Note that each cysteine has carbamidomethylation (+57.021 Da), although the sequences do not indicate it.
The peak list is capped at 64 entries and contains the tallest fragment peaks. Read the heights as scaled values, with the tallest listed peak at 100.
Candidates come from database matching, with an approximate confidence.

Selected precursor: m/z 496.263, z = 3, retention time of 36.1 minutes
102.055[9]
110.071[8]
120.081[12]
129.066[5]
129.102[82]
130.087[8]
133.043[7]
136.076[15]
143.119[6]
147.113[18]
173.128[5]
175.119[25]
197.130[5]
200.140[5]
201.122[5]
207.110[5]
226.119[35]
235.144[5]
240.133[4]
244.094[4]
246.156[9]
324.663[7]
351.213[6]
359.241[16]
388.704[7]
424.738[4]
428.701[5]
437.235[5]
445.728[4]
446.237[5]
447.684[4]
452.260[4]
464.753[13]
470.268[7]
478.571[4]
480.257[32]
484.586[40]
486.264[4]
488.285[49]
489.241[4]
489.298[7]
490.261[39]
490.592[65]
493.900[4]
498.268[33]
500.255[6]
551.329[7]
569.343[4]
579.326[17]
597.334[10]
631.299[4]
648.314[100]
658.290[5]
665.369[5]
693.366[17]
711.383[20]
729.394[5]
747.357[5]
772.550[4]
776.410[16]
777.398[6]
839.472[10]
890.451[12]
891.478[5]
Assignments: E immonium at 102.055, C(cam) immonium at 133.043, y1 at 175.119, y2 at 246.156, y5(2+) at 324.663, b3-H2O at 351.213, y3 at 359.241, y6(2+) at 388.704, y7(2+) at 445.728, y4-H2O at 470.268, b4-H2O at 480.257, y8-H2O(2+) at 486.264, y4 at 488.285, parent-H2O(3+) at 490.261, parent-NH3(3+) at 490.592, b4 at 498.268, b8(2+) at 500.255, a5 at 569.343, b5-H2O at 579.326, b5 at 597.334, y5 at 648.314, b6-H2O at 693.366, b6 at 711.383, y6 at 776.410, b7 at 839.472, y7 at 890.451
Plausible peptides:
1. (ac)-RGLEVNKCEIAR [0.99]
Modifications: acetylation on the N-terminus | Calculated mass: 1485.7722 Da | From protein: Coronin-1A (CORO1A, P31146) | Protein's organism: Homo sapiens | Precursor neutral mass: 1485.767 Da | Residues the ladder does not order: R1-E4

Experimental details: organism=Homo sapiens. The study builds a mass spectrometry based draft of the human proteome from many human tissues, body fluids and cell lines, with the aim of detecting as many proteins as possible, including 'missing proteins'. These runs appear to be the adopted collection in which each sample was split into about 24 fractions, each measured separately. The protease here was trypsin. Method used for fragmentation: HCD.